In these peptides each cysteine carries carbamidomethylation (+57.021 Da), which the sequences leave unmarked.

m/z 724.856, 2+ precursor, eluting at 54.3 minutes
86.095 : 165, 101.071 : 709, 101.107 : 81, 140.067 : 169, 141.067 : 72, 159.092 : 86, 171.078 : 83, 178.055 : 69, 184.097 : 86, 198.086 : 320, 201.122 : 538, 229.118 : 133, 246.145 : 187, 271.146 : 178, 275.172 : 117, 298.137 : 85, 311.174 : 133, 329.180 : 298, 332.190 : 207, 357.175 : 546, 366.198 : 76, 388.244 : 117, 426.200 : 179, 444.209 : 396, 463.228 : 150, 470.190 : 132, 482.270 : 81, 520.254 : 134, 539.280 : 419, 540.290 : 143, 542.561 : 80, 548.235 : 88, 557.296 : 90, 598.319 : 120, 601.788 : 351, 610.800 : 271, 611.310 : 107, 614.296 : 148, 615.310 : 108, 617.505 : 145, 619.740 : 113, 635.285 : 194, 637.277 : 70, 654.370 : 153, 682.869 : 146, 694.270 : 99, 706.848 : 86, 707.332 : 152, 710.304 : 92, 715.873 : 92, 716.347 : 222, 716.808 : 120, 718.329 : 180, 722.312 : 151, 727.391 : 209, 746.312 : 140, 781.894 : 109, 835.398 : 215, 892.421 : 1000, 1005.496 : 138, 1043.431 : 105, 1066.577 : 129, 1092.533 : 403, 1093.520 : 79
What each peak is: y2 +QK (275.172); y3 +G (332.190); y4 +M (463.228); y5 +G (520.254); y6 +D (635.285); y7 +S (722.312); y8 +L (835.398); y9 +G (892.421); y10 +I (1005.496); y11 +S (1092.533); y12²⁺ +Q (610.800); b2 +DI (229.118); b3 +Q (357.175); b4 +S (444.209); b5 +I (557.296); b7 +GL (727.391); y12-H2O²⁺ (601.788); b4-H2O (426.200); b5-H2O (539.280); a2 (201.122); a3 (329.180); p-NH3²⁺ (716.347); Imm-L/I (86.095); Imm-Q (101.071); Imm-K (101.107)
Leading candidate: DIQSIGLSDGMGQK
Match confidence: high, 99%
Mods: none
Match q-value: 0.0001
Organism: Haloferax mediterranei
Order not shown by the fragments: D1-I2, Q13-K14

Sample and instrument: Sample species: Haloferax mediterranei ATCC 33500. Conditions of this sample: strain: R-4 (ATCC 33500); material: membrane fraction (detergent micelles); genotype: wild type; treatment: anaerobic with 50 mM nitrate (denitrifying); time: 6 days anaerobic incubation; medium: 20% salt water with 0.5% yeast extract; extract: Triton X-100 solubilised membrane proteins; method: reversed-phase peptide LC, positive ESI QTOF, Auto MS/MS. For digestion, trypsin was used. Fragmentation | CID.